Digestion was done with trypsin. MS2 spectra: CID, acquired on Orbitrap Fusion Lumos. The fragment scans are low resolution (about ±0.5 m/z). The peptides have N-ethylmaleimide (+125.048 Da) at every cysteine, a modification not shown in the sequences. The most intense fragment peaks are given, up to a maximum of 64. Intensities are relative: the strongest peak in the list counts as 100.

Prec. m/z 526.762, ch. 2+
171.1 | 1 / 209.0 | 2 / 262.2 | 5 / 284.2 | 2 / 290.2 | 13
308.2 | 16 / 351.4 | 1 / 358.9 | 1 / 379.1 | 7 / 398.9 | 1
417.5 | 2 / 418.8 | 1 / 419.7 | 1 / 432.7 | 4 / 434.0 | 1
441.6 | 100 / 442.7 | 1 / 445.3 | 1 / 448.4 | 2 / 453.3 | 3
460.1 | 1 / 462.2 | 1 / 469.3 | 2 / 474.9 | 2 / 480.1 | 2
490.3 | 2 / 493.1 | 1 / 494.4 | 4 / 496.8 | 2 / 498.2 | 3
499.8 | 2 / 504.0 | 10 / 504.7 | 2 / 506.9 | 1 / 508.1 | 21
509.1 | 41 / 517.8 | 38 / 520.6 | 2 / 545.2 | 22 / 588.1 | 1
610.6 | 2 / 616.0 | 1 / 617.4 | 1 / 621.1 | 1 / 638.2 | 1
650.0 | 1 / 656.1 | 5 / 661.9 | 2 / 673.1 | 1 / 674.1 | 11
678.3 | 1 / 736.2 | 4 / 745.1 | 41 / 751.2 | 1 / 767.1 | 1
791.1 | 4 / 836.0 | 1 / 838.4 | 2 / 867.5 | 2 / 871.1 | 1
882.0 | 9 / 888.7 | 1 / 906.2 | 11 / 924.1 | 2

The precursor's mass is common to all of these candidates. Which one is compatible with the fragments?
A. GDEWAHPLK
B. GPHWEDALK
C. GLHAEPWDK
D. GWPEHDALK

C. Matched b and y ions stand at 5 for A, 3 for B, 15 for C and 3 for D.

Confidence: 0.99
Peak identities:
- y2, 262.2
- b3-H2O, 290.2
- b3, 308.2
- b4, 379.1
- y7-H2O(2+), 432.7
- y7(2+), 441.6
- a5, 480.1
- y8(2+), 498.2
- b5, 508.1
- prec-H2O(2+), 517.8
- y4, 545.2
- y5-H2O, 656.1
- y5, 674.1
- y6, 745.1
- b7, 791.1
- y7, 882.0
- b8, 906.2